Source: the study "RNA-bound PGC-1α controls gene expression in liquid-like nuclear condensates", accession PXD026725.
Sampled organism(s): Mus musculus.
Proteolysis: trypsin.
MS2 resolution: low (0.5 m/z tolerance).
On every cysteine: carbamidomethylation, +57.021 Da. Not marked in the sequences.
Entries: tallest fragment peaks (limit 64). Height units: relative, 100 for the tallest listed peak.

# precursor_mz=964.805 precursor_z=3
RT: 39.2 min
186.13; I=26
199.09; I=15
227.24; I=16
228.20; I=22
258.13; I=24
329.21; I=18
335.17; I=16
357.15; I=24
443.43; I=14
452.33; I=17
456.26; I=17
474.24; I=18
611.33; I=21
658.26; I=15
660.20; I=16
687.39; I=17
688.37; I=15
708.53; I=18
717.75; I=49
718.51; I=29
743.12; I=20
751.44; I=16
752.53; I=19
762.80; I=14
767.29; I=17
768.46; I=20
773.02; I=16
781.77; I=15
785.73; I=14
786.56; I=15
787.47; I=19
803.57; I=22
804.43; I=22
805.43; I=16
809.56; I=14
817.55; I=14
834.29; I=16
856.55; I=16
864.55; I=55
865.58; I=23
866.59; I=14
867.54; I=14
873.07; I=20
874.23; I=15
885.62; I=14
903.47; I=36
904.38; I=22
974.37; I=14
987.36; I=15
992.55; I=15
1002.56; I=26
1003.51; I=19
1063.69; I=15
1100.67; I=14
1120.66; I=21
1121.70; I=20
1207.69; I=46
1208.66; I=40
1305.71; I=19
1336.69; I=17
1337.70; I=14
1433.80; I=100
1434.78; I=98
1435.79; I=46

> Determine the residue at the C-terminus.
K, lysine.

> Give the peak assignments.
611.33 -> y5, 864.55 -> y7, 992.55 -> y8, 1120.66 -> y10, 1207.69 -> y11, 1336.69 -> y12, 1433.80 -> y13, 717.75 -> y13++, 817.55 -> y15++, 474.24 -> b4, 903.47 -> b8, 452.33 -> b8++, 1002.56 -> b9, 708.53 -> y13-H2O++, 199.09 -> b2-H2O, 456.26 -> b4-H2O, 1063.69 -> y9 or b20++, 865.58 -> y7 M+1, 904.38 -> b8 M+1, 1003.51 -> b9 M+1, 1208.66 -> y11 M+1, 1337.70 -> y12 M+1, 1434.78 -> y13 M+1

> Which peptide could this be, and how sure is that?
SEKETTQVVQEAEPESGAQPRPGYFK
Probability correct: 99%

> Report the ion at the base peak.
What appears at m/z 1433.80 is y13, namely the last 13 residues (PESGAQPRPGYFK), charge 1+.